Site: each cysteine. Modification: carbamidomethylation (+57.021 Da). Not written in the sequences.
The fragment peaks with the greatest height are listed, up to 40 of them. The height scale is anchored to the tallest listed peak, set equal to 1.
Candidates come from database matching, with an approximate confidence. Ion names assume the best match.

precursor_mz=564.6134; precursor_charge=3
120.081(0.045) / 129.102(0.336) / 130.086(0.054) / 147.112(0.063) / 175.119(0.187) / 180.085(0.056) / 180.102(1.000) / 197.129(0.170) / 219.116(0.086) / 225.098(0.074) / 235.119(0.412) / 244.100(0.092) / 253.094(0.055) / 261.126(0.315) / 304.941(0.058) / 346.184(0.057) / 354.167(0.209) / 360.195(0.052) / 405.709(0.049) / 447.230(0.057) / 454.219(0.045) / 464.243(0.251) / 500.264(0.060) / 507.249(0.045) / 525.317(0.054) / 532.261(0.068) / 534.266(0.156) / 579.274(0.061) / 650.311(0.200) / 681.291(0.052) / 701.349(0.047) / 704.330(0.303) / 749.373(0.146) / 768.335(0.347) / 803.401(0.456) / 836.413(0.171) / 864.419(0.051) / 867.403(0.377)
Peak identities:
| m/z | ion |
|---|---|
| 175.119 | y1 |
| 464.243 | y4 |
| 579.274 | y5 |
| 650.311 | y6 |
| 749.373 | y7 |
| 836.413 | y8 |
| 235.119 | b2 |
| 354.167 | b3-H2O |
| 701.349 | b6-H2O |
| 120.081 | immonium F |
Shortlist:
1) HPHFISHSVADTSTR, probability 0.99
Formula: C73H110N24O23
Theoretical neutral mass: 1690.8176 Da
Intensity explained: 27%
Cleavages seen: 7 of 14
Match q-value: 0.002
Observed mass: 1690.818 Da
Stretches of unproven order: H1-P2, H3-H7, T12-T14
Likely co-fragmented peptide: LM[+15.9949]VSM[+15.9949]STGNR, charge 2, m/z 564.26; its peaks: b2 261.126, y3 346.184, b3 360.195, b4 447.230, y5 534.266, b6 681.291, y7 768.335, y8 867.403

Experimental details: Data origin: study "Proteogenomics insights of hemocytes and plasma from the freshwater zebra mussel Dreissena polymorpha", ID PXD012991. The specimen is from Dreissena polymorpha. Protein cleavage by trypsin. Acquisition instrument: Q Exactive.